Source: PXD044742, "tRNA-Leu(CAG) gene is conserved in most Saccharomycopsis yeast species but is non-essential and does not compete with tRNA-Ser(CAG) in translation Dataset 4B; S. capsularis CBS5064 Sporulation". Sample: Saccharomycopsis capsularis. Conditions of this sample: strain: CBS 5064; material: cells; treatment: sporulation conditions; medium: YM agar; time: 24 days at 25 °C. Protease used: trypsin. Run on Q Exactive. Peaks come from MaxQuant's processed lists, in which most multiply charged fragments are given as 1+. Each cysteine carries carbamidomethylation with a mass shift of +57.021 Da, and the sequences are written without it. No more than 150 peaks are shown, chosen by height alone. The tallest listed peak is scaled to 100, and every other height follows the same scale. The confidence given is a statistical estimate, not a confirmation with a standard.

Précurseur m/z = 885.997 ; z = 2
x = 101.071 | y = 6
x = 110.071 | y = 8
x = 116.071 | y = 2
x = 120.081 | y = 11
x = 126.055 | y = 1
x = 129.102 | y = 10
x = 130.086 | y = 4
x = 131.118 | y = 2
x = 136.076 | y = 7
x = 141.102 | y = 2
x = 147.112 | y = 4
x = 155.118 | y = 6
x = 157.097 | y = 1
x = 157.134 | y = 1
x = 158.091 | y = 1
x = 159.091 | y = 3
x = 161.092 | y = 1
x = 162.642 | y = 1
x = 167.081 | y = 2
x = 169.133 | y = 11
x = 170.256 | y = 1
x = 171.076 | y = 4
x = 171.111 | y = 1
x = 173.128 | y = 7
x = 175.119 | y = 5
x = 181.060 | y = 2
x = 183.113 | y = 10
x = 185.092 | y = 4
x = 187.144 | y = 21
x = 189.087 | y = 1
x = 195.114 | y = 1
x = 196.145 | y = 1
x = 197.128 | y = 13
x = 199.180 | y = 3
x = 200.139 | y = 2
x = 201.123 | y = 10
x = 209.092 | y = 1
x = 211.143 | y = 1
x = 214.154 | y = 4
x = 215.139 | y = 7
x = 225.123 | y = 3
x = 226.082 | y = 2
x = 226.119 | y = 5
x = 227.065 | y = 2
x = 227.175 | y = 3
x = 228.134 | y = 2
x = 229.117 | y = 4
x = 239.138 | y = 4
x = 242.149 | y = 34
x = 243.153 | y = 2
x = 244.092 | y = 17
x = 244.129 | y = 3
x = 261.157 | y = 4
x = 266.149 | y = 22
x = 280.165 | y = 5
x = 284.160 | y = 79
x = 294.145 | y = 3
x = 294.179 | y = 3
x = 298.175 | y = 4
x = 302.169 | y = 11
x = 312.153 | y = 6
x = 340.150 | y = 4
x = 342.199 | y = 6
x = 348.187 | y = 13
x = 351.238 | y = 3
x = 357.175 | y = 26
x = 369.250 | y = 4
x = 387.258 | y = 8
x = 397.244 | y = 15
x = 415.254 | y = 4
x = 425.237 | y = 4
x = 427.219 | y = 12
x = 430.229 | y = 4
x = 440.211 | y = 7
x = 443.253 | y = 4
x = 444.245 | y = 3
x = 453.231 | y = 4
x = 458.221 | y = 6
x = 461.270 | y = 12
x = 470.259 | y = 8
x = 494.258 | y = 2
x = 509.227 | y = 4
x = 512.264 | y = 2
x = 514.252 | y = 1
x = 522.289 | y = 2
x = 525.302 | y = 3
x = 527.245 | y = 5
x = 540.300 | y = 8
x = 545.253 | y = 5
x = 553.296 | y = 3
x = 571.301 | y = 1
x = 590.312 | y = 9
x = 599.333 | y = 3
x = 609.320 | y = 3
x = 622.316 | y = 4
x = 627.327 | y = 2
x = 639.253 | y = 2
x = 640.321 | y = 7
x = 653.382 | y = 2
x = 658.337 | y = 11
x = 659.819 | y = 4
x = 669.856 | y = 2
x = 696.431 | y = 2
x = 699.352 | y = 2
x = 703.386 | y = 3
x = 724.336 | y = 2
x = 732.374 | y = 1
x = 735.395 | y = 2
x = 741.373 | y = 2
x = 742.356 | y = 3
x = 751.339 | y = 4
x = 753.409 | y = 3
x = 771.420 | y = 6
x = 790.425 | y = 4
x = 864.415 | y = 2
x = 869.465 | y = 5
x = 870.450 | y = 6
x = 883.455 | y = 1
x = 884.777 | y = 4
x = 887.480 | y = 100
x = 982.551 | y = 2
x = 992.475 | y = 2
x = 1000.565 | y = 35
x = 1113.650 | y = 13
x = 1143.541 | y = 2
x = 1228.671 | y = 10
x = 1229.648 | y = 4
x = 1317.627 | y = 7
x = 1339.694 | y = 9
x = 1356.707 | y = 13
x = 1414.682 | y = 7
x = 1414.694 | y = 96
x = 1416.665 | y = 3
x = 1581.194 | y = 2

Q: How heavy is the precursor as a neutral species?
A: Evaluating 2 × (m/z − 1.00728) gives 1769.979 Da.

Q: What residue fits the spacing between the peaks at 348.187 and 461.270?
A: A residue mass of 113.084, that of leucine or isoleucine (L/I), matches the observed gap of 113.083.

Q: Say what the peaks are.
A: 147.112: y1 +K; 261.157: y2 +N; 348.187: y3 +S; 461.270: y4 +L; 590.312: y5 +E; 790.425: y7 +SL; 444.245: y8 2+ +P; 1000.565: y9 +L; 1113.650: y10 +I; 1228.671: y11 +D; 201.123: b2 +IS; 302.169: b3 +T; 415.254: b4 +I; 658.337: b6 +QD; 771.420: b7 +I; 129.102: y1-H2O; 130.086: y1-NH3; 244.129: y2-NH3; 443.253: y4-H2O; 869.465: y8-H2O; 870.450: y8-NH3; 982.551: y9-H2O; 1339.694: y12-NH3; 669.856: y12-H2O 2+; 183.113: b2-H2O; 284.160: b3-H2O; 397.244: b4-H2O; 525.302: b5-H2O; 640.321: b6-H2O; 753.409: b7-H2O; 173.128: a2; 387.258: a4; 280.165: internal LPS-H2O; 298.175: internal LPS; 342.199: internal DIL; 357.175: internal IQD; 427.219: internal PSLE; 430.229: internal STIQ; 458.221: internal TIQD; 470.259: internal IQDI; 540.300: internal PSLEL; 101.071: imm. Q

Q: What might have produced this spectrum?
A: ISTIQDILPSLELSNK
Probability correct: 0.99